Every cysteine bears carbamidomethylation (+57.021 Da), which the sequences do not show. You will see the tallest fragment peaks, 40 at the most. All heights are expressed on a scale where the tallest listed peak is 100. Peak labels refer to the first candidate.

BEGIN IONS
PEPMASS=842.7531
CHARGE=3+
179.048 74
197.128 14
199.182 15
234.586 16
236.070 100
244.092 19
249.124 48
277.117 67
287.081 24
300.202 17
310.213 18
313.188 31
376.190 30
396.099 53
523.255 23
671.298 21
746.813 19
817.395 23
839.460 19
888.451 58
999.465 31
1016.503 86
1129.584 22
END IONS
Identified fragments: [(817.395, "y_7+"), (888.451, "y_8+"), (1016.503, "y_9+"), (1129.584, "y_10+"), (313.188, "b_3+"), (999.465, "y_9-NH3+")]
Possible identities:
1. QALSDIADNQNNLLQAINEAENK (60%)
Precursor neutral mass: 2525.237 Da

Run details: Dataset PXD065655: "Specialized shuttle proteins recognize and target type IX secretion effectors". The sample was sourced from Flavobacterium johnsoniae. Sample conditions: strain: CJ1827 (streptomycin-resistant derivative of ATCC 17061); material: cell lysate; medium: Casitone Yeast Extract (CYE); extract: anti-GFP co-immunoprecipitation after DSSO cross-linking. Digest: trypsin. Acquisition instrument: Q Exactive Plus. The peak lists were processed by MaxQuant, which moves fragments of known charge to their 1+ m/z.